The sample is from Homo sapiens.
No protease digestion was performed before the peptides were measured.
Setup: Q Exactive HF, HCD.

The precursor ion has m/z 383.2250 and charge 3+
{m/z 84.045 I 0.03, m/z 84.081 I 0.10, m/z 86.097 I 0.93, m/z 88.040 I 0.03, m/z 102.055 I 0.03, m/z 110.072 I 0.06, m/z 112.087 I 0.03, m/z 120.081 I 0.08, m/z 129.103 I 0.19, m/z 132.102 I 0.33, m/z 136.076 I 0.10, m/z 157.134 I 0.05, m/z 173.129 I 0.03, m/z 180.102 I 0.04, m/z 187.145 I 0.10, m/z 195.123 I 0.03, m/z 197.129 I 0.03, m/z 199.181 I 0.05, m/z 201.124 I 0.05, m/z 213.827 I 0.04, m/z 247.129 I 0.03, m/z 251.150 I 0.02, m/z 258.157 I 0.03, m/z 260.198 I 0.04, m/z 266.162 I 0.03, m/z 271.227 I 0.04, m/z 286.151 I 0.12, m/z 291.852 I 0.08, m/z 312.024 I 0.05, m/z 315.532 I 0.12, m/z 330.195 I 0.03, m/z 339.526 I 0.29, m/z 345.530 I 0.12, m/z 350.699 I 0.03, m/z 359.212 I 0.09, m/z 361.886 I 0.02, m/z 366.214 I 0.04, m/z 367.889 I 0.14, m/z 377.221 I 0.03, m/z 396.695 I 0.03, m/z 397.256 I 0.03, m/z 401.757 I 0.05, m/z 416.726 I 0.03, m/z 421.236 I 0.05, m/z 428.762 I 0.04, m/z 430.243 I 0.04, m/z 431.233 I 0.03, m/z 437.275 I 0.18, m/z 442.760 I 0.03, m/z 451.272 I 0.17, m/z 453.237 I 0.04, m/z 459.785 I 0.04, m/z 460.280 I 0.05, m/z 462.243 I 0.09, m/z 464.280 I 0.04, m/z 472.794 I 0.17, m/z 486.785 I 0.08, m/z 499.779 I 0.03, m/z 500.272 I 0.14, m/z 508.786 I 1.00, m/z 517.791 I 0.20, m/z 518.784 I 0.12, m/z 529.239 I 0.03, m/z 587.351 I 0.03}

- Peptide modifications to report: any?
  No.

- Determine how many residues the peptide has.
  Residues: 9.

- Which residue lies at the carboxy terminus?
  Leucine or isoleucine, written L/I.

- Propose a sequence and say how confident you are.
  REFKRLADL - 99%

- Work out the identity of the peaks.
  84.045 imm E-H2O
84.081 imm K-NH3
86.097 imm L/I
88.040 imm D
102.055 imm E
112.087 imm R-NH3
120.081 imm F
132.102 y1
247.129 y2
258.157 a2
286.151 b2
350.699 b5-NH3++
359.212 b5++
377.221 parent-H2O+++
442.760 b7-NH3++
451.272 b7++
499.779 b8-H2O++
500.272 b8-NH3++
508.786 b8++
587.351 y5

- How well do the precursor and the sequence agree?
  Taking 383.2243 as the calculated m/z, the error equals +1.9 ppm.

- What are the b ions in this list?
  b2, b5, b7 and b8.

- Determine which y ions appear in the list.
  y1, y2 and y5.

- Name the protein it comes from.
  Zinc finger protein 579 (ZNF579, Q8NAF0), residues 419 to 427.